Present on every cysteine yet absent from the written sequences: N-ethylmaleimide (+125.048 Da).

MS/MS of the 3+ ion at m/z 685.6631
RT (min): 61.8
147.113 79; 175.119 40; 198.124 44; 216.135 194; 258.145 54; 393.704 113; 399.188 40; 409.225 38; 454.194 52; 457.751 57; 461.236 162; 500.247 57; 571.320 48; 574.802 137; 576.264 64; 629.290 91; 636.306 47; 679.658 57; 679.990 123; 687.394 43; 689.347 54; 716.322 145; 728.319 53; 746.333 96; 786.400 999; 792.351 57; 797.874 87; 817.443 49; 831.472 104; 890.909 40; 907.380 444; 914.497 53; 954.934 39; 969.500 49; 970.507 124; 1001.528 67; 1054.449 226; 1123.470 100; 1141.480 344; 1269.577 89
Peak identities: y1 +K at 147.113; y4 +GQ(deam)Q at 461.236; y5 +D at 576.264; y6 +L at 689.347; y7 +P at 786.400; y7++ at 393.704; y8 +K at 914.497; y8++ at 457.751; y9 +S at 1001.528; y10++ +F at 574.802; b4 at 500.247; b5 +E at 629.290; b6 +Y at 792.351; b7 +D at 907.380; b7++ at 454.194; b8 +F at 1054.449; b9 +S at 1141.480; b10 +K at 1269.577; b13++ +PLD at 797.874; b15++ +GQ(deam) at 890.909; b16++ +Q at 954.934; y2-NH3 at 258.145; b9-H2O at 1123.470; p-H2O+++ at 679.658; p-NH3+++ at 679.990; int. SK-H2O at 198.124; int. SK at 216.135
Leading candidate: VREDEYDFSKPLDGQ(deam)QK - more likely than not; else VREDEYDFSKPLDGQQ(deam)K - less likely
Too few site-determining ions to place the modification firmly.
Protein: Succinate dehydrogenase [ubiquinone] flavoprotein subunit, mitochondrial (SdhA, Q94523); Taxon: Drosophila melanogaster; Measured neutral mass: 2053.967 Da

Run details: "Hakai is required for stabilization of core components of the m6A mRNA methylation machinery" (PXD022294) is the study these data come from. The sample material stems from Drosophila melanogaster. Sample details: strain: S2R+; material: cells; silac mix: Hakai knockdown (heavy) vs lacZ control knockdown (light), forward. Protease used: trypsin. These are HCD spectra acquired on Q Exactive Plus.